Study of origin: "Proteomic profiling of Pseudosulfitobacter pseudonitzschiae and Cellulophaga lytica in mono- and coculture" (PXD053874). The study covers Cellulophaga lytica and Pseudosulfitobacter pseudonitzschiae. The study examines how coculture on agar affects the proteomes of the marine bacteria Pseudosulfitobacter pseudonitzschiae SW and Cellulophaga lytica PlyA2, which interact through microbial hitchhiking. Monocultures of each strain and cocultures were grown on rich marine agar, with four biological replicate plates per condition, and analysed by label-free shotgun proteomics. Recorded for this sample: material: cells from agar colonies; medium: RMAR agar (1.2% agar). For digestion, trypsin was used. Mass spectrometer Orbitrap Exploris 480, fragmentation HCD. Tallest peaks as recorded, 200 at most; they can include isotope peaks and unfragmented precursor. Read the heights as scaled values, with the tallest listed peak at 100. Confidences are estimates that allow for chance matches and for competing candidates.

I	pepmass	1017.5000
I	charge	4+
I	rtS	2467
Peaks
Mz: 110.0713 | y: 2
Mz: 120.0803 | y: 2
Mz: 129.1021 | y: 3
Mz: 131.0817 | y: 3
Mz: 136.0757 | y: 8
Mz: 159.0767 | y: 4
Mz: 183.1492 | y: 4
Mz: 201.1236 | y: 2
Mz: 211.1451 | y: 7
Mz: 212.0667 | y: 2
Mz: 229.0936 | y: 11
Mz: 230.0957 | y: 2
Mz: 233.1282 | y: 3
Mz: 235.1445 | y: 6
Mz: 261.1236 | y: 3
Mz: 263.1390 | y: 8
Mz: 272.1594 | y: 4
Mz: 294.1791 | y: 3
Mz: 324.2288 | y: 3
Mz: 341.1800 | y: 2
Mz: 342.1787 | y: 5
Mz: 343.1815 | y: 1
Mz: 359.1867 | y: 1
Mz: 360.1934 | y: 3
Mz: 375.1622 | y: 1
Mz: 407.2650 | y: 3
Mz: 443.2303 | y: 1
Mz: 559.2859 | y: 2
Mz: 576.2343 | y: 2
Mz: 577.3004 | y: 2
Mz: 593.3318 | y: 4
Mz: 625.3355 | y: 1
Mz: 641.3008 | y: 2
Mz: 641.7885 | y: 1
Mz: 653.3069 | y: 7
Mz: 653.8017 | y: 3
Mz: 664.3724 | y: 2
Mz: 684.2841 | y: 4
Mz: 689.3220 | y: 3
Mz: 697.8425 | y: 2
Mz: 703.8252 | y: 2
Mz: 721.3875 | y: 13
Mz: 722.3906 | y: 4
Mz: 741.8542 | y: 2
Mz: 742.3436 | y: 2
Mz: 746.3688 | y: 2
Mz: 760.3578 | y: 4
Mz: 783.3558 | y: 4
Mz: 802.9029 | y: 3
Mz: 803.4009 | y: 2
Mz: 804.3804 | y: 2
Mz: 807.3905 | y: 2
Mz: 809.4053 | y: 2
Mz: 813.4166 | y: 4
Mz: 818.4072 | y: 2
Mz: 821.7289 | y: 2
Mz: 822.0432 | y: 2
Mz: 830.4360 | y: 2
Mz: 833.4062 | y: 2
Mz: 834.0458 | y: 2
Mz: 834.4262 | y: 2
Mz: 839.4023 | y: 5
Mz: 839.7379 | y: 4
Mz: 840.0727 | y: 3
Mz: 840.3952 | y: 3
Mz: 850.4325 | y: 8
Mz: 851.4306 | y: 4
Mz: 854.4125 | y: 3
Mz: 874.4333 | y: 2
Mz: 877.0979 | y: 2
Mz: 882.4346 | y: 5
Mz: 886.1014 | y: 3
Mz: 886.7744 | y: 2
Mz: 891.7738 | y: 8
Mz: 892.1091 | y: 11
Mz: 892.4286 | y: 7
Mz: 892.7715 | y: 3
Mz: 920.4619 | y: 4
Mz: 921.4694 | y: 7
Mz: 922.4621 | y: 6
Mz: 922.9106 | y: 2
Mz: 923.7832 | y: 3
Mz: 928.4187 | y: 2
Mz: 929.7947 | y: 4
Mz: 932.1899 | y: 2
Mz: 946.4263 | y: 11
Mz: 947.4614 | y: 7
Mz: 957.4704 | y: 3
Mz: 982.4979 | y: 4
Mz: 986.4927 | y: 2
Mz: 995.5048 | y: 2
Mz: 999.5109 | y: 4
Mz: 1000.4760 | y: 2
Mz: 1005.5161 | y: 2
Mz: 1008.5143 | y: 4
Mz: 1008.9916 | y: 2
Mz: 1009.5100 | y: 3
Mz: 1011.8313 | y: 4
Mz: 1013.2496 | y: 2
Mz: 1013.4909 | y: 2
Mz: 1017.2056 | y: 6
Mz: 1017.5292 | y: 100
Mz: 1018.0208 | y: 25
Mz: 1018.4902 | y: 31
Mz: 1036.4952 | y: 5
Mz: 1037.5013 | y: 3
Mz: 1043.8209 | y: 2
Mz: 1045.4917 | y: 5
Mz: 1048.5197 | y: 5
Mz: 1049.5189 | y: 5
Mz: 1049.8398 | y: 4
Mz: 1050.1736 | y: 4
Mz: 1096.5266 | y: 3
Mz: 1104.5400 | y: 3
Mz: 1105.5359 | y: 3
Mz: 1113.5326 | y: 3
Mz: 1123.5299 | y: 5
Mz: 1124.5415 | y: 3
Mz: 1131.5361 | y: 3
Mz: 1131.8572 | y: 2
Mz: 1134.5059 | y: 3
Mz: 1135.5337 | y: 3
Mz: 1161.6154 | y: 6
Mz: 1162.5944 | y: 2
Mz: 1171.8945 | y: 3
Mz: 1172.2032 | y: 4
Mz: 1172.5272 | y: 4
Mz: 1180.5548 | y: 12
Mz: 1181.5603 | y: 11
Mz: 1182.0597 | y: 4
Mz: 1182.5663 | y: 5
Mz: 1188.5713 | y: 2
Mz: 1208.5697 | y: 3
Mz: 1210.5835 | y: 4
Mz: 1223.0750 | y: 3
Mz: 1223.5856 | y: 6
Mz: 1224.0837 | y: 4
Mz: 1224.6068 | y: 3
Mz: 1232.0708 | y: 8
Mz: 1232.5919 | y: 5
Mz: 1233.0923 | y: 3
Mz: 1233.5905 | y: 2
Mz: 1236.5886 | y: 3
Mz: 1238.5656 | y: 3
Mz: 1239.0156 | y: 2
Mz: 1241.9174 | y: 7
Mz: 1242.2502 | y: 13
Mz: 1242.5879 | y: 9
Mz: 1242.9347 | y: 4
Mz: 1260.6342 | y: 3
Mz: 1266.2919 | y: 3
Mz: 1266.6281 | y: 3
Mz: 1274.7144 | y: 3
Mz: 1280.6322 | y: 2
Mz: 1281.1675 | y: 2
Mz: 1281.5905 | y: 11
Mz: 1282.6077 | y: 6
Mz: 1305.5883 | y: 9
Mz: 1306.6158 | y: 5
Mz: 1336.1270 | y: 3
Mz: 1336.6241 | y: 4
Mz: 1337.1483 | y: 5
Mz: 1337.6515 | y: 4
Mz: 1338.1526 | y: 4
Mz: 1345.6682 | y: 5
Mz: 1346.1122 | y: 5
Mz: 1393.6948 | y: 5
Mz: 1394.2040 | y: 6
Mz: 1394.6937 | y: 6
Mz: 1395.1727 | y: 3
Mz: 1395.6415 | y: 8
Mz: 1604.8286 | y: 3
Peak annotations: y2 at 294.1791; y3 at 407.2650; y5 at 593.3318; y6 at 664.3724; y7 at 721.3875; y8 at 850.4325; y9 at 921.4694; y10 at 1036.4952; y11 at 1123.5299; y12 at 1180.5548; y13 at 1281.5905; y13^2 at 641.3008; y14^2 at 697.8425; y16 at 1604.8286; y16^2 at 802.9029; y23^2 at 1223.5856; b2 at 159.0767; b3 at 272.1594; b4 at 359.1867; b6 at 577.3004; b8 at 813.4166; b10 at 1104.5400; b19^3 at 742.3436; b21^2 at 1232.0708; b21^3 at 821.7289; b22^2 at 1280.6322; b23^2 at 1337.1483; b23^3 at 891.7738; b24^2 at 1393.6948; y1-18 at 129.1021; y8-17 at 833.4062; y14-17^2 at 689.3220; y25-17^2 at 1336.1270; b4-18 at 341.1800; b6-18 at 559.2859; b21-18^2 at 1223.0750; a2 at 131.0817; p-17^4 at 1013.2496; internal PII at 324.2288; immonium H at 110.0713; immonium F at 120.0803; immonium Y at 136.0757; y7 M+1 at 722.3906; y16^2 M+1 at 803.4009; y8 M+1 at 851.4306; b23^3 M+1 at 892.1091; y10 M+1 at 1037.5013; b10 M+1 at 1105.5359; y11 M+1 at 1124.5415; y12 M+1 at 1181.5603; y12 M+2 at 1182.5663; y23^2 M+1 at 1224.0837; y25-17^2 M+1 at 1336.6241; b23^2 M+1 at 1337.6515; b23^2 M+2 at 1338.1526; b24^2 M+1 at 1394.2040; b24^2 M+2 at 1394.6937
Matches:
1. SALSFAVHQYFQQNGFYHVHTPIITGSDAEGAGEIFK	very high, 99%
Modified residues: none; Precursor error: +1.5 ppm; Share of listed intensity explained: 30%; Cleavages seen: 22 of 36; Protein: Asparagine--tRNA ligase (asnS, F0RC22); Species: Cellulophaga lytica; Measured neutral mass: 4065.971 Da; Residues the ladder does not order: S1-A2, F5-A6, V7-H8, Q9-Y10, F11-N14, G15-V19, H20-T21, G33-E34, F36-K37